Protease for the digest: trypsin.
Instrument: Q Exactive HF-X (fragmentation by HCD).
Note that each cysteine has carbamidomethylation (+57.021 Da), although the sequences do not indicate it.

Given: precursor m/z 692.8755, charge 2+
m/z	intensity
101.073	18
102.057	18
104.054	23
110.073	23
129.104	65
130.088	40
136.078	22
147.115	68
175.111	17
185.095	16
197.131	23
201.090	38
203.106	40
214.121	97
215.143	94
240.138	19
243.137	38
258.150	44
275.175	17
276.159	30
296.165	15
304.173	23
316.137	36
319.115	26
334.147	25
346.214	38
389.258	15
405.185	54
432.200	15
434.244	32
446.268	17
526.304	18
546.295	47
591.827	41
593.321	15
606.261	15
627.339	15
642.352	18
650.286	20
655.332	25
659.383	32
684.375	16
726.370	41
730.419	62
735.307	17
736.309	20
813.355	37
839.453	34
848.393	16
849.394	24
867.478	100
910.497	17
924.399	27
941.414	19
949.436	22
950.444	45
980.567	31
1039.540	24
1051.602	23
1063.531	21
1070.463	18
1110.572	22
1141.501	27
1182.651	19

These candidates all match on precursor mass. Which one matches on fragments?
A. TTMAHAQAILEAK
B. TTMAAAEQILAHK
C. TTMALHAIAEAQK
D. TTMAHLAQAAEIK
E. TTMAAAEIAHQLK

TTMALHAIAEAQK, option C. How many b and y ions does each candidate match? 10 for A, 10 for B, 23 for C, 14 for D and 10 for E.

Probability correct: 0.99
Annotation: 101.073 -> Q immonium; 102.057 -> E immonium; 104.054 -> M immonium; 110.073 -> H immonium; 129.104 -> y1-18; 130.088 -> y1-17; 147.115 -> y1; 175.111 -> a2; 185.095 -> b2-18; 201.090 -> internal AE; 203.106 -> b2; 258.150 -> y2-17; 275.175 -> y2; 316.137 -> b3-18; 334.147 -> b3; 346.214 -> y3; 405.185 -> b4; 434.244 -> y8(2+); 526.304 -> y10(2+); 546.295 -> y5; 591.827 -> y11(2+); 627.339 -> a6; 642.352 -> y12(2+); 655.332 -> b6; 659.383 -> y6; 726.370 -> b7; 730.419 -> y7; 839.453 -> b8; 867.478 -> y8; 910.497 -> b9; 980.567 -> y9; 1039.540 -> b10; 1051.602 -> y10; 1110.572 -> b11; 1182.651 -> y11
Likely also present: ELAEQYNMEEK (2+), giving 243.137 -> b2; 276.159 -> y2; 650.286 -> y5; 813.355 -> y6; 848.393 -> b7; 941.414 -> y7; 1070.463 -> y8; 1141.501 -> y9